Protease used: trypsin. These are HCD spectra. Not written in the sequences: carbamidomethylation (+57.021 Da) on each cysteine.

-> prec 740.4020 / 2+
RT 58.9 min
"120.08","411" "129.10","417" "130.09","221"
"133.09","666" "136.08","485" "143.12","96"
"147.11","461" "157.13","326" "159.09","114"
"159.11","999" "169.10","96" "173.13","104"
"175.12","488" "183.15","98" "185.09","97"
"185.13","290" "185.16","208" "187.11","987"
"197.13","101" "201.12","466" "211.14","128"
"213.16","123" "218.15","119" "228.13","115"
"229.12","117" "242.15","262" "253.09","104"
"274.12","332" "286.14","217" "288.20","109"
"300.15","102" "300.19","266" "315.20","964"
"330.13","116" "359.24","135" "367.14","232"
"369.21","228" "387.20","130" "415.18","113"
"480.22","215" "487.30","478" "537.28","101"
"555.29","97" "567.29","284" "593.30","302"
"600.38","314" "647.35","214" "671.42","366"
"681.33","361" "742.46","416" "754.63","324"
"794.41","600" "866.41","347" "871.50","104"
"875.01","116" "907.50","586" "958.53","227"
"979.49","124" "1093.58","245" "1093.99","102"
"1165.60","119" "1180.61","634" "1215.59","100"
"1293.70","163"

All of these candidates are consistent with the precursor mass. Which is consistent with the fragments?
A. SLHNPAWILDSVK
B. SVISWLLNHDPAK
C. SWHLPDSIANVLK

(B)

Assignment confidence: confident, 99%
Peak assignments:
- 129.10: y1-H2O
- 130.09: y1-NH3
- 147.11: y1
- 159.09: imm(W)
- 159.11: a2
- 169.10: b2-H2O
- 185.16: internal-VI-CO
- 187.11: b2
- 201.12: y2-NH3
- 213.16: internal-VI
- 218.15: y2
- 228.13: internal-LN
- 253.09: internal-HD
- 274.12: internal-SW
- 300.19: b3
- 315.20: y3
- 367.14: internal-NHD
- 369.21: b4-H2O
- 387.20: internal-ISW
- 480.22: internal-LNHD
- 555.29: b5-H2O
- 567.29: y5
- 647.35: y11^2+
- 681.33: y6
- 794.41: y7
- 907.50: y8
- 1093.58: y9
- 1165.60: b10
- 1180.61: y10
- 1293.70: y11